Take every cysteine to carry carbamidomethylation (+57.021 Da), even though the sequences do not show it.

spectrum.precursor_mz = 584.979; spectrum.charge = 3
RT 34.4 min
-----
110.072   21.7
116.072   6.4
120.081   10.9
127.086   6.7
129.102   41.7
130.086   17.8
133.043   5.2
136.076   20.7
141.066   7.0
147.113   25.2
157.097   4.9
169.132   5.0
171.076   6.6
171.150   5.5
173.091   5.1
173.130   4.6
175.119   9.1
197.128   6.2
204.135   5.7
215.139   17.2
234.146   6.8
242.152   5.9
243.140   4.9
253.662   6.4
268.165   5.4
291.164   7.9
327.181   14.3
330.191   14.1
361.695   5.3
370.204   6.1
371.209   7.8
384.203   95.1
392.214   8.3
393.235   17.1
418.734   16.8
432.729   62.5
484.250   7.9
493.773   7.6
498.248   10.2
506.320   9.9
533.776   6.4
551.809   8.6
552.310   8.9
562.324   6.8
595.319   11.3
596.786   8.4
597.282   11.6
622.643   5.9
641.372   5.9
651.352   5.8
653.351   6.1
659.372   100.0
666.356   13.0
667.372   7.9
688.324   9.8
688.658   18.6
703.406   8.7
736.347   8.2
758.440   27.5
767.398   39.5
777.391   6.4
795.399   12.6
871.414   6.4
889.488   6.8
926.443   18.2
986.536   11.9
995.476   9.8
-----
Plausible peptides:
* RVHLM[Oxidation]NPMVPGLTGSK [0.99]
Formula: C75H129N23O21S2; Theoretical neutral mass: 1751.9175 Da; Bond coverage: 12 of 15; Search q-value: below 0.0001; Measured neutral mass: 1751.915 Da; Residues whose order the peaks leave open: R1-H3, G11-L12
Fragment assignments: 659.372 (y7) | 384.203 (b6^2+) | 432.729 (b7^2+) | 129.102 (y1-H2O) | 767.398 (b6) | 758.440 (y8) | 147.113 (y1) | 110.072 (immonium H) | 130.086 (y1-NH3) | 215.139 (int(LT)) | 393.235 (b3) | 327.181 (b5^2+) | 330.191 (y7^2+) | 795.399 (b15-NH3^2+) | 986.536 (y10) | 120.081 (b2-NH3^2+) | 498.248 (b8^2+) | 506.320 (b4) | 392.214 (y4) | 291.164 (y3) | 371.209 (y8-NH3^2+) | 493.773 (y10^2+) | 562.324 (y6) | 234.146 (y2) | 889.488 (y9) | 253.662 (b4^2+) | 197.128 (int(VP)) | 653.351 (b5) | 268.165 (int(PGL)) | 169.132 (int(VP-CO))

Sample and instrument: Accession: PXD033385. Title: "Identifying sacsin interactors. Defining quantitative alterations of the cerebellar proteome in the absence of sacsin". Species in the dataset: Homo sapiens and Mus musculus. Experimental condition: strain: C57BL/6; material: cerebellum; genotype: Sacs knockout; extract: whole tissue lysate (8 M urea); method: Orbitrap Exploris 480. Proteolysis: trypsin. Ion dissociation was performed by HCD.